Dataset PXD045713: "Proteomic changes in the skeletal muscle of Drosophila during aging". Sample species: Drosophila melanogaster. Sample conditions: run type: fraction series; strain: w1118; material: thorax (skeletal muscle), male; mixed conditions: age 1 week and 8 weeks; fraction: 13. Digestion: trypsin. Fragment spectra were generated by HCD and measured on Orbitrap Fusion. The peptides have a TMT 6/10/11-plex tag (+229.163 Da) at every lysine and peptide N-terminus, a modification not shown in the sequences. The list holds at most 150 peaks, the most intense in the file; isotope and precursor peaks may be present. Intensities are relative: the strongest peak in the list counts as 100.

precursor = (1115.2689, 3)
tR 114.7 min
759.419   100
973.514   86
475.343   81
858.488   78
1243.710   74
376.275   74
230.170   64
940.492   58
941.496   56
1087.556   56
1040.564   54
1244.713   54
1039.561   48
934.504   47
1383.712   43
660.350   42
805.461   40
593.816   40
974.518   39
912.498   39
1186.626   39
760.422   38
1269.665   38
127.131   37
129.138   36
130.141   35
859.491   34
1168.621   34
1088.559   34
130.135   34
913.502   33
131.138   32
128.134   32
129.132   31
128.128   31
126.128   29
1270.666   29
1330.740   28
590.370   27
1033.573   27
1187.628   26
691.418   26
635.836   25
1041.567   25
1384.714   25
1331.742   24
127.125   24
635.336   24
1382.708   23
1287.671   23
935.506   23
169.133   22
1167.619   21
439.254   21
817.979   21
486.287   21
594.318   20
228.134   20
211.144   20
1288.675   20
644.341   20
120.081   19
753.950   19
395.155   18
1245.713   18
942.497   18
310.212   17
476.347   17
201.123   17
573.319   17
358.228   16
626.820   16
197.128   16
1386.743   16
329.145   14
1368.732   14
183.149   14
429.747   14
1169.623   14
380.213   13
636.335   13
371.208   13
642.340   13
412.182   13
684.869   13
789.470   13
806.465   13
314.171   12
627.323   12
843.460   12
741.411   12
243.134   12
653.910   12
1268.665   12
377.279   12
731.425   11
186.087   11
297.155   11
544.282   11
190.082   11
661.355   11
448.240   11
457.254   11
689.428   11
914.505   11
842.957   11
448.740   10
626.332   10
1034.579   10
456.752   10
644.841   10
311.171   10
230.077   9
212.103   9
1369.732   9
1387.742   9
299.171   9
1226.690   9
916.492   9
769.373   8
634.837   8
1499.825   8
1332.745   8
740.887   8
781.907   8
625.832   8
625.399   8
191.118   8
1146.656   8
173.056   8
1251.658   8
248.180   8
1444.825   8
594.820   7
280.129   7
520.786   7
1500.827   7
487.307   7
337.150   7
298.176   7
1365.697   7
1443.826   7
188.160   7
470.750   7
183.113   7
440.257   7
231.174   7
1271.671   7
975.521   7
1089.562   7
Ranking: {"QQSSVVDNVTVINATDLSPLVENTDVK": 0.99}
Modified residues: only the fixed ones; Calculated monoisotopic mass: 3342.7924 Da; Share of listed intensity explained: 65%; Bond coverage: 23 of 26; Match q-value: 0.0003; Neutral mass: 3342.785 Da
Fragment matches: tag reporter (126.13) | tag reporter (127.13) | tag reporter (127.13) | tag reporter (128.13) | tag reporter (128.13) | tag reporter (129.13) | tag reporter (129.14) | tag reporter (130.14) | tag reporter (130.14) | tag reporter (131.14) | VT-H2O internal (183.11) | PL-CO internal (183.15) | NA internal (186.09) | VT internal (201.12) | PL internal (211.14) | IN internal (228.13) | DN internal (230.08) | intact tag (230.17) | intact tag isotope (231.17) | LSP internal (298.18) | INA internal (299.17) | PLV internal (310.21) | VVD internal (314.17) | VDN internal (329.15) | b1 (358.23) | y1 (376.28) | y1 isotope (377.28) | PLVE internal (439.25) | PLVE internal isotope (440.26) | y2 (475.34) | y2 isotope (476.35) | b2 (486.29) | b3 (573.32) | y3 (590.37) | b4-H2O (642.34) | b4 (660.35) | b4 isotope (661.36) | y4 (691.42) | a5 (731.43) | b5-H2O (741.41) | b5 (759.42) | b5 isotope (760.42) | y5 (805.46) | y5 isotope (806.47) | b6 (858.49) | b6 isotope (859.49) | y6-H2O (916.49) | y6 (934.50) | y6 isotope (935.51) | b7 (973.51) | b7 isotope (974.52) | b7 2nd isotope (975.52) | y7 (1033.57) | y7 isotope (1034.58) | b8 (1087.56) | b8 isotope (1088.56) | b8 2nd isotope (1089.56) | y8 (1146.66) | b9-H2O (1168.62) | b9-H2O isotope (1169.62) | b9 (1186.63) | b9 isotope (1187.63) | y9-NH3 (1226.69) | y9 (1243.71) | y9 isotope (1244.71) | y9 2nd isotope (1245.71) | b10-H2O (1269.67) | b10-H2O isotope (1270.67) | b10-H2O 2nd isotope (1271.67) | b10 (1287.67) | b10 isotope (1288.68) | y10 (1330.74) | y10 isotope (1331.74) | y10 2nd isotope (1332.75) | b11-H2O (1368.73) | b11-H2O isotope (1369.73) | b11 (1386.74) | b11 isotope (1387.74) | y11 (1443.83) | y11 isotope (1444.83) | b12 (1499.83) | b12 isotope (1500.83)